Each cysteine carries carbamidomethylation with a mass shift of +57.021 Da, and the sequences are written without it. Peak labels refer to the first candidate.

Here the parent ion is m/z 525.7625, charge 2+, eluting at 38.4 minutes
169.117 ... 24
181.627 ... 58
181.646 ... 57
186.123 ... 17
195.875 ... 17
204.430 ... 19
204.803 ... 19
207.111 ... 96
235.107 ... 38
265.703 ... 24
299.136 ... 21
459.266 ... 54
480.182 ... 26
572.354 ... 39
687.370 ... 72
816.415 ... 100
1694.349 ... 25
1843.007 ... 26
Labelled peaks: 459.266 y4, 572.354 y5, 687.370 y6, 816.415 y7, 235.107 b2, 207.111 a2
Best hit: SFEDIINGR, probability 99%
Modifications: none
Chemical formula: C45H71N13O16
Calculated mass: 1049.5142 Da
Precursor mass error: -3.5 ppm
Protein match: Transcriptional regulator CRZ1 (CRZ1, P53968)
Location: 390-398
Protein's organism: Saccharomyces cerevisiae
Observed mass: 1049.510 Da
Residues whose order the peaks leave open: S1-F2, I6-R9

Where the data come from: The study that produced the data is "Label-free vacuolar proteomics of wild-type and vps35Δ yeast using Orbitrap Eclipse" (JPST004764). Sample from Saccharomyces cerevisiae. Recorded for this sample: strain: BY4741; material: isolated vacuoles; genotype: vps35 deletion; time: stationary phase. Digest: trypsin. Data were collected with HCD fragmentation on Orbitrap Eclipse.